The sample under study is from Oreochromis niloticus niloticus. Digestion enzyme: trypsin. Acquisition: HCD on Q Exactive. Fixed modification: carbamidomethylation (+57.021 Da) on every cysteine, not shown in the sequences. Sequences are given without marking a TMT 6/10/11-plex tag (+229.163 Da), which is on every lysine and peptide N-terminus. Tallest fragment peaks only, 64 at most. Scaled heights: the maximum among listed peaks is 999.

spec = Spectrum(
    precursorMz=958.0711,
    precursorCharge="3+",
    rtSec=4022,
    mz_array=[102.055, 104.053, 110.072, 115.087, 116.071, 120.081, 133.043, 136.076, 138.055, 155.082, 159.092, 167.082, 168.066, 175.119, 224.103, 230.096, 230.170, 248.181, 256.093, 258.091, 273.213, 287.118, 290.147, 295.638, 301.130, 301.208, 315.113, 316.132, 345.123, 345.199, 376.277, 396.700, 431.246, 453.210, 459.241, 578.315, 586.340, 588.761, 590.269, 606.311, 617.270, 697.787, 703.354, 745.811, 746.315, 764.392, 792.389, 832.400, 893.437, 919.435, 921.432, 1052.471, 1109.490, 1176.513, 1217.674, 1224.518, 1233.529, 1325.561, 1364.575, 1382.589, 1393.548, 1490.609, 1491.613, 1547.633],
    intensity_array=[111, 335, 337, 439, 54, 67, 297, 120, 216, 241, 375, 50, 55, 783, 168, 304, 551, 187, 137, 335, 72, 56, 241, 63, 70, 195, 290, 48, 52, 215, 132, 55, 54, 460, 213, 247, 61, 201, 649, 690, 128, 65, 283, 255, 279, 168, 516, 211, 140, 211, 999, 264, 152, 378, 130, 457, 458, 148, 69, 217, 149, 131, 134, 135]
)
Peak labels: y1 +R (175.119), y2 +D (290.147), y3 +Y (453.210), y4 +H (590.269), y4++ (295.638), y5 +I (703.354), y6 +E (832.400), y7 +S (919.435), y9 +PC (1176.513), y9++ (588.761), y10 +G (1233.529), y10++ (617.270), y12 +PC (1490.609), y12++ (745.811), y13 +G (1547.633), b1 +D (345.199), b2 +N (459.241), b3 +F (606.311), b4 +W (792.389), b5 +E (921.432), b6 +M (1052.471), b7 +G (1109.490), b8 +D (1224.518), b9 +T (1325.561), b10 +G (1382.589), b10-H2O (1364.575), a2 (431.246), a3 (578.315), a4 (764.392), a5 (893.437), int(GP) (155.082), int(PC-CO) (230.096), int(PC) (258.091), int(HY) (301.130), int(GPC) (315.113), int(WE) (316.132), int(PCS) (345.123), imm E (102.055), imm M (104.053), imm H (110.072), imm F (120.081), imm C(cam) (133.043), imm Y (136.076), imm W (159.092), whole tag (230.170), y12++ iso1 (746.315), y12 iso1 (1491.613)
Top hit: DNFWEMGDTGPCGPCSEIHYDR, probability 0.99
Modified residues: only the fixed ones; Precursor error: +0.9 ppm; Matched intensity: 85%; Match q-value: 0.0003; Protein match: Alanine--tRNA ligase (AARS1, A0A669C6C7); Precursor neutral mass: 2871.191 Da; Residues whose order the peaks leave open: P11-C12, P14-C15